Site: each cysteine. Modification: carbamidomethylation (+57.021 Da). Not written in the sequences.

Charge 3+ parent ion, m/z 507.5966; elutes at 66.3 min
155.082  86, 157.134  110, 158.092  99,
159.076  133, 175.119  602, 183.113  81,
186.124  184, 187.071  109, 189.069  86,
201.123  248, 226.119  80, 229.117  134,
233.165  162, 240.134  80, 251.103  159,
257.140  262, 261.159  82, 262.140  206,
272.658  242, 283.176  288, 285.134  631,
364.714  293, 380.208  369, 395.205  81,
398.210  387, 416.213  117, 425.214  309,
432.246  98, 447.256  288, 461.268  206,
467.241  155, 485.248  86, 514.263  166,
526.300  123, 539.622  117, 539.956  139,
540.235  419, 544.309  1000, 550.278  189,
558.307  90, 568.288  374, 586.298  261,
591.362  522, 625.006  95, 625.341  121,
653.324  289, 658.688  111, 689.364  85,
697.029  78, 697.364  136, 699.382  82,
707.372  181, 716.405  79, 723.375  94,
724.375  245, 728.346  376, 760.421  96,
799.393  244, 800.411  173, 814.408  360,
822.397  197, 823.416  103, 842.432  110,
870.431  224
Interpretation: HFLSTIDYPGKDK
ID confidence: very high
Also possible: none in contention
Modifications: none
Theoretical neutral mass: 1519.7671 Da
Share of listed intensity explained: 40%
Bond coverage: 8 of 12
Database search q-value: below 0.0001
From protein: NDP-polyphosphate phosphotransferase 2 (ppk2, Q5LU04)
Residues whose order the peaks leave open: H1-F2, L3-S4, G10-K11, D12-K13
Fragment assignments:
- 262.140: y2
- 447.256: y4
- 544.309: y5
- 272.658: y5²⁺
- 707.372: y6
- 822.397: y7
- 285.134: b2
- 485.248: b4
- 586.298: b5
- 699.382: b6
- 814.408: b7
- 526.300: y5-H2O
- 689.364: y6-H2O
- 380.208: b3-H2O
- 467.241: b4-H2O
- 568.288: b5-H2O
- 257.140: a2
- 558.307: a5
- 283.176: internal-PGK

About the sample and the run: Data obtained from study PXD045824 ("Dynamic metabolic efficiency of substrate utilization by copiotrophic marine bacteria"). Species in the dataset: Alteromonas macleodii and Ruegeria pomeroyi DSS-3. The sample: strain: DSS-3; material: cells; medium: glucose + acetate. Protein cleavage by trypsin. Spectrometer: Orbitrap Fusion.